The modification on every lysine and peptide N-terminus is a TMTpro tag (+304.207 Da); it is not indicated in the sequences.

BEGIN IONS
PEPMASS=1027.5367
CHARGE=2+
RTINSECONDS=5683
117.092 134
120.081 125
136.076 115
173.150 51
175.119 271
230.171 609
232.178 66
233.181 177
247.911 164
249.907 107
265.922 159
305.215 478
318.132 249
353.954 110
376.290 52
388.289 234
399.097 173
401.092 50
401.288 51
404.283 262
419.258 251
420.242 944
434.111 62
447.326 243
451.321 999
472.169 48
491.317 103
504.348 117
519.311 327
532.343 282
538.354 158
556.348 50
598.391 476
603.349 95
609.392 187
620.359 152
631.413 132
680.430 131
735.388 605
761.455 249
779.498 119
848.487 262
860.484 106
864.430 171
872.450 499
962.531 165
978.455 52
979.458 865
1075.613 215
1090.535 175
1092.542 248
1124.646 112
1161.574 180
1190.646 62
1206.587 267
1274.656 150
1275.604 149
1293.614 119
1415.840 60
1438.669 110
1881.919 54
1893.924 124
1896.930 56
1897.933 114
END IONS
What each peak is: 451.321 -> y1 +K, 598.391 -> y2 +F, 761.455 -> y3 +Y, 848.487 -> y4 +S, 962.531 -> y5 +N, 1075.613 -> y6 +L, 1190.646 -> y7 +D, 420.242 -> b1 +D, 519.311 -> b2 +V, 620.359 -> b3 +T, 735.388 -> b4 +D, 864.430 -> b5 +E, 979.458 -> b6 +D, 1092.542 -> b7 +L, 1206.587 -> b8 +N, 1293.614 -> b9 +S, 1275.604 -> b9-H2O, 1438.669 -> b10-H2O, 491.317 -> a2, 120.081 -> imm F, 136.076 -> imm Y, 305.215 -> intact tag
Candidate peptides:
  DVTDEDLNSYFK (confident, 99%)
PTMs: only the fixed ones; Protein: 3-hydroxyisobutyryl-CoA hydrolase, mitochondrial (Hibch, Q8QZS1); Species: Mus musculus; Stretches of unproven order: none

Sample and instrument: The analysed material came from Mus musculus. The study examines how protein solubility changes in mouse liver with age, profiling soluble and insoluble (insolubilome) protein fractions. Liver tissue fractions from mice of different ages were TMT 18-plex labelled, pooled and fractionated, so each run holds all conditions. The protein sample was treated with trypsin for digestion. Instrument used: Orbitrap Exploris 480. Fragmentation used: HCD.